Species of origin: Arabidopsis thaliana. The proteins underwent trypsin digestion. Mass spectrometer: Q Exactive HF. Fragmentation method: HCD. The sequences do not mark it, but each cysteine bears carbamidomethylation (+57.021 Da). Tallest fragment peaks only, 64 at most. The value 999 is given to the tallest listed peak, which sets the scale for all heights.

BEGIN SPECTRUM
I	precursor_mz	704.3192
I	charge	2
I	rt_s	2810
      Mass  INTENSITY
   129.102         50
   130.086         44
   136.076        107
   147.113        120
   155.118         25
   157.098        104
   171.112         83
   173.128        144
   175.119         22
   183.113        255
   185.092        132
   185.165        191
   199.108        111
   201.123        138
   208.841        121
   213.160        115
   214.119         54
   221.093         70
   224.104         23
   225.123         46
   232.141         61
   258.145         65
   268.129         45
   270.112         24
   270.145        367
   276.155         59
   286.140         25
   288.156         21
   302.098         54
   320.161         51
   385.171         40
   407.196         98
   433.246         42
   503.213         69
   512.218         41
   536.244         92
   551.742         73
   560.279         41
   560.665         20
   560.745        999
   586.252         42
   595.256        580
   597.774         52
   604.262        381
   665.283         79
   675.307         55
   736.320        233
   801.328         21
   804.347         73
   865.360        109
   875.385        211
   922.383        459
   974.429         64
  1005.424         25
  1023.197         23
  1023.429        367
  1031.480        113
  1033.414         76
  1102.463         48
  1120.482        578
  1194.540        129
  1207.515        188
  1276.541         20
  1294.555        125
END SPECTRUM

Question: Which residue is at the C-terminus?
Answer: Lysine, K.

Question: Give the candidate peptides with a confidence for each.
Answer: LSSPTGEAEEMEK (confidence 99%)

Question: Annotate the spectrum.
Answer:
129.102: y1-H2O+
130.086: y1-NH3+
147.113: y1+
157.098: int. SP-CO
171.112: int. PT-CO
173.128: a2+
183.113: b2-H2O+
185.092: int. SP
199.108: int. PT
201.123: b2+
258.145: y2-H2O+
268.129: int. SPT-H2O
270.145: b3-H2O+
276.155: y2+
286.140: int. SPT
288.156: b3+
385.171: int. PTGE
407.196: y3+
503.213: y9-H2O++
512.218: y9++
536.244: y4+
551.742: y10-H2O++
560.745: y10++
595.256: y11-H2O++
604.262: y11++
665.283: y5+
736.320: y6+
865.360: y7+
922.383: y8+
1005.424: y9-H2O+
1023.429: y9+
1102.463: y10-H2O+
1120.482: y10+
1207.515: y11+
1276.541: y12-H2O+
1294.555: y12+

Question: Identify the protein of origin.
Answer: Probable ubiquitin-like-specific protease 2B (ULP2B, Q8L7S0), residues 919 to 931; it is shared, with other genes numbering 4.

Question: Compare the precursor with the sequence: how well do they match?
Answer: +0.2 ppm, based on a calculated m/z of 704.3190.

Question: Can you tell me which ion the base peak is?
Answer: m/z 560.745 is due to y10++, that is, the last 10 residues (PTGEAEEMEK), charge 2+.

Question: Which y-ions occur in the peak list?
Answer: y1, y2, y3, y4, y5, y6, y7, y8, y9, y10, y11 and y12.